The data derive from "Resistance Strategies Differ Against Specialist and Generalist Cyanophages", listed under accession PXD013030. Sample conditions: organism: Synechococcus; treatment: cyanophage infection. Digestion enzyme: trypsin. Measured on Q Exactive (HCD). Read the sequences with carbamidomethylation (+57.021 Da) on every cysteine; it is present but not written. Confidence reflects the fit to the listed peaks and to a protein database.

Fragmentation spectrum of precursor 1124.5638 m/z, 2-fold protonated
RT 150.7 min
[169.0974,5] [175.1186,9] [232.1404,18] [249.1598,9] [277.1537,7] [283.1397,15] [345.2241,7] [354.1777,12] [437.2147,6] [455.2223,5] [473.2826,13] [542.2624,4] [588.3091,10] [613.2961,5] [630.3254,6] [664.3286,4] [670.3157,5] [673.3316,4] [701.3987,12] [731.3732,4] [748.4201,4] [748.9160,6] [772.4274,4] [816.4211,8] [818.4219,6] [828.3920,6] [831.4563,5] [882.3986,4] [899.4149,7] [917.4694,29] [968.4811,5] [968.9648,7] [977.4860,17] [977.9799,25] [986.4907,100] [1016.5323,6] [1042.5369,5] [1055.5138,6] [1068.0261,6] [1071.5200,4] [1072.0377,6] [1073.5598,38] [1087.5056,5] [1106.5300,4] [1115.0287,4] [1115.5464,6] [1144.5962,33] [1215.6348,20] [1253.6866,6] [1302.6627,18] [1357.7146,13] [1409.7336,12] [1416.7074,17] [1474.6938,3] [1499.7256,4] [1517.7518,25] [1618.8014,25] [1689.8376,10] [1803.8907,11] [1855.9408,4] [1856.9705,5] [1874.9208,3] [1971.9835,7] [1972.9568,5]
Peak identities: 169.0974 is PA internal; 175.1186 is y(1); 232.1404 is y(2); 249.1598 is a(2); 277.1537 is b(2); 283.1397 is PAN internal; 345.2241 is y(3); 354.1777 is PANA internal; 455.2223 is PANAT internal; 473.2826 is y(4); 542.2624 is b(5)-NH3; 588.3091 is y(5); 613.2961 is b(6)-NH3; 630.3254 is b(6); 701.3987 is y(6); 731.3732 is b(7); 816.4211 is y(7); 917.4694 is y(8); 977.4860 is y(20)-H2O(2+); 977.9799 is y(20)-NH3(2+); 986.4907 is y(20)(2+); 1016.5323 is y(9); 1068.0261 is y(21)(2+); 1073.5598 is y(10); 1087.5056 is b(11)-NH3; 1144.5962 is y(11); 1215.6348 is y(12); 1302.6627 is y(13); 1416.7074 is y(14); 1517.7518 is y(15); 1618.8014 is y(16); 1689.8376 is y(17); 1803.8907 is y(18); 1874.9208 is y(19); 1971.9835 is y(20)
Peptide call: LYPANATTNSAAGVTDLDQIGR
ID confidence: 99%
Mods: none
Precursor neutral mass: 2247.113 Da
Order not shown by the fragments: none